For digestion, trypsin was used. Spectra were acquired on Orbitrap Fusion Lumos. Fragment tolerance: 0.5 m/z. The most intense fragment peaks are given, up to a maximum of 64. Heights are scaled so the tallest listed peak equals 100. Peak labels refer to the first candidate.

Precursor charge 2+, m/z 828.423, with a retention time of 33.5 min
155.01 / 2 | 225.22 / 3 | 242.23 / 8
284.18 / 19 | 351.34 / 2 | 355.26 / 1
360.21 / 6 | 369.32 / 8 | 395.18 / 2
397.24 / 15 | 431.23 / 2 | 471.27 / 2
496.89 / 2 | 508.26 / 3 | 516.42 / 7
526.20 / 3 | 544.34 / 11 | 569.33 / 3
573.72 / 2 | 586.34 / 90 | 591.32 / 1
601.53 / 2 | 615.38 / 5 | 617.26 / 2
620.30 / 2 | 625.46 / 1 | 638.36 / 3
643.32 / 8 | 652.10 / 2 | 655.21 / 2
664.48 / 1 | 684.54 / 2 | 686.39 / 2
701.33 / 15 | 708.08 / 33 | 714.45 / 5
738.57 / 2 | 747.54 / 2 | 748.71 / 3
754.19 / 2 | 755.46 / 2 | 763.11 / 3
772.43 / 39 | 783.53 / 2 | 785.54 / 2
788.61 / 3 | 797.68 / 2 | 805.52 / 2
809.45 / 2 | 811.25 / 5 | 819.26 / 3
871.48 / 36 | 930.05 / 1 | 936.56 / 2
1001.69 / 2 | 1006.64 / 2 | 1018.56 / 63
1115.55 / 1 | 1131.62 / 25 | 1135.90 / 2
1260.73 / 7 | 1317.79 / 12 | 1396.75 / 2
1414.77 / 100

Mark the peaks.
360.21: y3
586.34: y5
701.33: y6
772.43: y7
871.48: y8
1018.56: y9
1131.62: y10
1260.73: y11
1317.79: y12
1414.77: y13
708.08: y13^2
242.23: b2
638.36: b6
785.54: b7
569.33: y5-NH3
763.11: y14-H2O^2
225.22: b2-NH3
508.26: b5-NH3
620.30: b6-H2O

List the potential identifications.
LQPGEIFVADPEQGR
Confidence: 0.99